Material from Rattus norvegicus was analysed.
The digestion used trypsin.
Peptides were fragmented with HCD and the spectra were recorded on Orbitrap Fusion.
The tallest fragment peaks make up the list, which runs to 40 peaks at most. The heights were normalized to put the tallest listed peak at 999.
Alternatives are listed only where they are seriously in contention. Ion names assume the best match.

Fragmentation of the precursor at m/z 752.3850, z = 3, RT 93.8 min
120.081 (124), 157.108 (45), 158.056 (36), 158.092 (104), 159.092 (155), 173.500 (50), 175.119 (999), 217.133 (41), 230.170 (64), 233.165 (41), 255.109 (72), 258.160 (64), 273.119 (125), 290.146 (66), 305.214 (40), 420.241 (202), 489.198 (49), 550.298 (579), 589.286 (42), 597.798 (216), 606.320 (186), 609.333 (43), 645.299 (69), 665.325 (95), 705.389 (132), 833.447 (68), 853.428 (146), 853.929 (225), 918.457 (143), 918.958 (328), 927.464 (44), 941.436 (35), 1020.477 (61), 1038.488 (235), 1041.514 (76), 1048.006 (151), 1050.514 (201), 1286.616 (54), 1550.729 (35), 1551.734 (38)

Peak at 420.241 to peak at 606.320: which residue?
Observed 186.079, residue mass 186.079, matched to tryptophan (W).

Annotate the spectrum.
y(1) 175.119 | y(2) 290.146 | y(4) 550.298 | y(5) 665.325 | y(7) 941.436 | y(8) 1038.488 | y(9)²⁺ 597.798 | y(14)²⁺ 918.457 | b(1) 420.241 | b(2) 606.320 | b(3) 705.389 | b(4) 833.447 | b(7)²⁺ 609.333 | b(11)²⁺ 853.428 | y(1)-H2O 157.108 | y(1)-NH3 158.092 | y(2)-NH3 273.119 | y(8)-H2O 1020.477 | y(9)-NH3²⁺ 589.286 | PFED internal 489.198 | Imm-F 120.081 | Imm-W 159.092 | whole tag 305.214 | b(11)²⁺+i 853.929

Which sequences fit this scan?
  [TMTpro]-DWVQLDRPFEDFIDR 99%

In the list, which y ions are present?
y1, y2, y4, y5, y7, y8, y9 and y14.